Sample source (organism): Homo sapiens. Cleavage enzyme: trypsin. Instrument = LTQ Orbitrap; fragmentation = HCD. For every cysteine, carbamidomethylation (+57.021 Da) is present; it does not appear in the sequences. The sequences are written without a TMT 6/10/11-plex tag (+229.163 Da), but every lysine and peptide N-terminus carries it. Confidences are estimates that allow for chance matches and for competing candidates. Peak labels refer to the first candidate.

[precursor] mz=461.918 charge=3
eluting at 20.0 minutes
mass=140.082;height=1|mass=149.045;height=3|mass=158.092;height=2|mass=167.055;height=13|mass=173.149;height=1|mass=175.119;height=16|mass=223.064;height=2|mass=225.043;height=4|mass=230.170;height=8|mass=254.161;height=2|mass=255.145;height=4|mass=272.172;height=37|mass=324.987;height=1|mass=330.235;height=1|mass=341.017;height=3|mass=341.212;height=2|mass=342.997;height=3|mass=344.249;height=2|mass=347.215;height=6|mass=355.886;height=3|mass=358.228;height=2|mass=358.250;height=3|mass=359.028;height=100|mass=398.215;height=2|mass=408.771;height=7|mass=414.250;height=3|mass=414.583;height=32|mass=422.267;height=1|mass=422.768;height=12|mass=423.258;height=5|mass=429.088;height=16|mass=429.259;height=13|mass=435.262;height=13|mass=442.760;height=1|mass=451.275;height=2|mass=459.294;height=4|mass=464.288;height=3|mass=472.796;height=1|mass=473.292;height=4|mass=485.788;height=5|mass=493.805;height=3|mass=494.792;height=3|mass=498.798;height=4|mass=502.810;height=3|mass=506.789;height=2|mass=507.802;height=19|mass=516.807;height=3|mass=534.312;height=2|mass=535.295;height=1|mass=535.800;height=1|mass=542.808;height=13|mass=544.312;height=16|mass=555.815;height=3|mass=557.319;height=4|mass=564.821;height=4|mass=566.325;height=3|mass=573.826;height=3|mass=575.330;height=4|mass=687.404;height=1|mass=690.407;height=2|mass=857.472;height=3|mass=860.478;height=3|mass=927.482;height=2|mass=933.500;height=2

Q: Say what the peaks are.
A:
  175.12 y1+ +R
  272.17 y2+ +P
  358.23 b1+ +Q
  358.25 b2++ +K
  422.77 b3++ +E
  473.29 b4++ +T
  158.09 y1-NH3+
  254.16 y2-H2O+
  255.15 y2-NH3+
  464.29 b4-H2O++
  507.80 b5-H3PO4++
  330.24 a1+
  429.26 p-H3PO4+++
  230.17 cleaved tag

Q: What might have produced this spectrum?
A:
  QKETS[Phospho]PR (prob. 95%)

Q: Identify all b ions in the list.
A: b1, b2, b3 and b4.

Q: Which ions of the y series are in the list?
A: y1 and y2.